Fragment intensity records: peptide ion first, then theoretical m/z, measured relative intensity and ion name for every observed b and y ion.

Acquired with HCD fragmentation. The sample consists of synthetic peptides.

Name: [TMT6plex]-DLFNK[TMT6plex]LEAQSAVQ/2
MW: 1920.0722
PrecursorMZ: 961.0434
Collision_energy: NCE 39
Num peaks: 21
147.076 370 y1+
246.145 160 y2+
317.182 10 y3+
345.197 639 b1+
458.281 260 b2+
595.371 360 b6++
605.350 180 b3+
659.892 999 b7++
695.411 529 b8++
719.393 180 b4+
759.440 959 b9++
788.948 320 y12++
802.956 699 b10++
838.475 340 b11++
888.009 90 b12++
1076.651 90 b5+
1189.734 60 b6+
1202.694 30 y9+
1318.777 90 b7+
1389.814 60 b8+
1576.890 20 y12+

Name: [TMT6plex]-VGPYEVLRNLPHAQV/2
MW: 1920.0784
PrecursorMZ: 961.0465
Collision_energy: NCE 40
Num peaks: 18
329.239 999 b1+
386.260 450 b2+
454.241 200 y4+
551.294 410 y5+
572.340 190 b8++
629.361 260 b9++
646.376 110 b4+
734.430 130 b11++
775.419 559 b5+
802.959 360 b12++
838.478 130 b13++
874.487 410 b6+
902.507 150 b14++
1047.606 120 y9+
1146.674 170 y10+
1257.715 120 b9+
1535.833 160 y13+
1592.854 330 y14+

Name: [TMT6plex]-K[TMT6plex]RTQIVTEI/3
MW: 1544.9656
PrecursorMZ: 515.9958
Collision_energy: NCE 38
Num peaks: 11
132.102 559 y1+
261.145 50 y2+
362.192 40 y3+
372.268 40 b2++
422.792 50 b3++
486.821 400 b4++
543.363 799 b5++
592.898 999 b6++
643.421 809 b7++
707.943 889 b8++
1085.719 20 b5+

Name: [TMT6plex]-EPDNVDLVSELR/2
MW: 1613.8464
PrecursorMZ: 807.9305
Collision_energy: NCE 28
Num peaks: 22
175.119 170 y1+
288.203 400 y2+
359.213 999 b1+
456.266 10 b2+
504.278 50 y4+
571.292 410 b3+
603.346 30 y5+
628.828 70 y11++
685.335 60 b4+
716.430 519 y6+
784.404 60 b5+
831.457 60 y7+
899.431 430 b6+
930.525 20 y8+
1012.515 90 b7+
1044.568 280 y9+
1111.583 90 b8+
1159.595 20 y10+
1198.615 20 b9+
1256.648 490 y11+
1327.658 100 b10+
1440.742 20 b11+

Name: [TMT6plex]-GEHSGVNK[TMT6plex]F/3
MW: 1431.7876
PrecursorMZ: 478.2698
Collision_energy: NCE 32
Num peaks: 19
166.086 40 y1+
277.150 460 b3++
287.192 20 b1+
320.666 340 b4++
349.177 619 b5++
398.711 160 b6++
416.234 500 b2+
455.733 210 b7++
509.288 40 y7++
523.344 330 y2+
553.293 370 b3+
637.387 999 y3+
640.325 80 b4+
697.347 140 b5+
736.456 180 y4+
793.477 340 y5+
796.415 40 b6+
880.509 170 y6+
910.458 10 b7+

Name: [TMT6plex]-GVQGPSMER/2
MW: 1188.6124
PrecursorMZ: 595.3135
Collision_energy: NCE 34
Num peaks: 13
175.119 999 y1+
287.192 190 b1+
304.162 50 y2+
386.260 240 b2+
514.319 260 b3+
571.340 330 b4+
619.287 70 y5+
676.308 190 y6+
755.425 290 b6+
804.367 120 y7+
886.465 110 b7+
903.435 70 y8+
1015.508 220 b8+

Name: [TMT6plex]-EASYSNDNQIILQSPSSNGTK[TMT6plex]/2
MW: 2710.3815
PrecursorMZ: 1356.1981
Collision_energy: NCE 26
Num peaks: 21
359.213 150 b1+
376.276 230 y1+
477.323 130 y2+
534.345 260 y3+
680.345 150 b4+
735.420 70 y5+
767.377 130 b5+
881.420 90 b6+
919.505 869 y7+
996.447 579 b7+
1006.537 999 y8+
1110.490 110 b8+
1134.595 410 y9+
1238.549 140 b9+
1247.679 609 y10+
1351.633 410 b10+
1360.763 230 y11+
1464.717 460 b11+
1577.801 190 b12+
1705.859 220 b13+
1715.949 150 y14+

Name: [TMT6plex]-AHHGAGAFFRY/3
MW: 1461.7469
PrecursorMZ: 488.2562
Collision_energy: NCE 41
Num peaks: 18
182.081 60 y1+
288.166 120 b3++
301.207 779 b1+
316.677 190 b4++
338.182 30 y2+
352.195 30 b5++
380.706 140 b6++
416.225 50 b7++
438.266 999 b2+
485.251 40 y3+
513.251 20 y9++
575.325 30 b3+
632.319 50 y4+
703.356 50 y5+
760.378 150 y6+
831.415 110 y7+
888.436 390 y8+
1025.495 30 y9+

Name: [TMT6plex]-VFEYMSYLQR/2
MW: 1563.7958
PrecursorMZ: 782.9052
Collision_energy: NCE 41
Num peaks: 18
175.119 999 y1+
303.178 130 y2+
329.239 729 b1+
416.262 110 y3+
476.307 330 b2+
579.325 130 y4+
605.350 969 b3+
666.357 130 y5+
768.413 859 b4+
797.397 130 y6+
899.453 390 b5+
960.461 310 y7+
986.485 450 b6+
1089.503 150 y8+
1149.549 80 b7+
1236.572 300 y9+
1262.633 40 b8+
1390.691 110 b9+